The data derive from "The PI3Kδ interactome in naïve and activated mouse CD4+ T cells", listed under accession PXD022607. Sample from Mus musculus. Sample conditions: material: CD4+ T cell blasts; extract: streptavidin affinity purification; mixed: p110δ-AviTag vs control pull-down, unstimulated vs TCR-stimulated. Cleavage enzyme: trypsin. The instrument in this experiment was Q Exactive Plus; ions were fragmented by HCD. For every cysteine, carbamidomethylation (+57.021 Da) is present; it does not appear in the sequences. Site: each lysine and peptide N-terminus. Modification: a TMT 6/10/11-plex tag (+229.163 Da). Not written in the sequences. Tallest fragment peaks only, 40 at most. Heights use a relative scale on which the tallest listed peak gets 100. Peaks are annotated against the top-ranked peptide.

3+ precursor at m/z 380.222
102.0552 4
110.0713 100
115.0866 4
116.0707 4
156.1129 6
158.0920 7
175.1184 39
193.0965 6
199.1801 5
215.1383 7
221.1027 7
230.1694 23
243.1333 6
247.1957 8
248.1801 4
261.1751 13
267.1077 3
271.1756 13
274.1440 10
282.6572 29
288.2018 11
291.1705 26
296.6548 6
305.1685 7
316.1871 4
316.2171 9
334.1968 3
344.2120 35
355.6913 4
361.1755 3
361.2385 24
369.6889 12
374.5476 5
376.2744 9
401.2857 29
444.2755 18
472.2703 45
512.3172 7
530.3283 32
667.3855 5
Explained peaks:
175.1184,y1 +R
288.2018,y2 +I
401.2857,y3 +I
530.3283,y4 +E
667.3855,y5 +H
334.1968,y5²⁺
344.2120,b1 +N
472.2703,b2 +Q
305.1685,b3²⁺ +H
369.6889,b4²⁺ +E
158.0920,y1-NH3
271.1756,y2-NH3
512.3172,y4-H2O
296.6548,b3-NH3²⁺
361.1755,b4-NH3²⁺
316.2171,a1
444.2755,a2
374.5476,parent-NH3³⁺
215.1383,int(EI-CO)
243.1333,int(EI)
267.1077,int(HE)
102.0552,imm(E)
110.0713,imm(H)
230.1694,intact tag
Proposed peptides:
#1 NQHEIIR (confidence 99%)
Modified residues: only the fixed ones
Calculated mass: 1137.6457 Da
Matched intensity: 73%
Bond coverage: 6 of 6
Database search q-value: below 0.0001
Protein: Protein diaphanous homolog 1 (Diaph1, O08808)
Species: Mus musculus
Order not shown by the fragments: none